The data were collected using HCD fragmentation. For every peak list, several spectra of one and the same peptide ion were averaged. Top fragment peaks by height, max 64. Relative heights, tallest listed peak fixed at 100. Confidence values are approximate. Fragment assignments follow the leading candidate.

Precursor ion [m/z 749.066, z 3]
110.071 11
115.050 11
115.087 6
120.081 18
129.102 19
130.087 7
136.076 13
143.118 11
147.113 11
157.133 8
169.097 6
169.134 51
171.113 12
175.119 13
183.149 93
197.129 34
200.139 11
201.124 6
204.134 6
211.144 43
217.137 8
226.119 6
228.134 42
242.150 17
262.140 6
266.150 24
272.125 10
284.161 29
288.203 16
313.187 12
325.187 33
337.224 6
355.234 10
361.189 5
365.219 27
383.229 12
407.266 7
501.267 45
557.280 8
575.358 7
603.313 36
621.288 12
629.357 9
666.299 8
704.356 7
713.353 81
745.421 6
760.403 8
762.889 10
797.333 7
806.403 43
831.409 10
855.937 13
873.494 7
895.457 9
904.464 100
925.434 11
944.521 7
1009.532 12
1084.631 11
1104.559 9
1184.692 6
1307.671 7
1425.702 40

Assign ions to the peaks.
147.11 (y1 +K), 262.14 (y2 +D), 501.27 (y5 +PAA), 629.36 (y6 +K), 760.40 (y7 +M), 873.49 (y8 +L), 944.52 (y9 +A), 1104.56 (y10 +C[+57.0215]), 1425.70 (y13 +PSH), 713.35 (y13 2+), 762.89 (y14 2+ +V), 806.40 (y15 2+ +S), 855.94 (y16 2+ +V), 904.46 (y17 2+ +P), 1009.53 (y19 2+ +PL), 115.05 (b1 +[+43.0058]-A), 228.13 (b2 +L), 325.19 (b3 +P), 129.10 (y1-H2O), 130.09 (y1-NH3), 895.46 (y17-H2O 2+), 200.14 (a2), 169.10 (int PA), 169.13 (int PV-CO), 183.15 (int LP-CO), 197.13 (int PV), 211.14 (int LP), 266.15 (int PVS-H2O), 284.16 (int PVS), 383.23 (int PVSV), 407.27 (int PLPV), 666.30 (int PSHC[+57.0215]AL), 110.07 (imm H)

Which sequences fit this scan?
[+43.0058]-ALPLPVSVPSHC[+57.0215]ALMKPAADK
Conf.: confident, 99%

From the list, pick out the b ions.
b1, b2 and b3.

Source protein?
Malonyl CoA-acyl carrier protein transacylase (fabD, P0AAI9), residues 191 to 211.

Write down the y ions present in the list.
y1, y2, y5, y6, y7, y8, y9, y10, y13, y14, y15, y16, y17 and y19.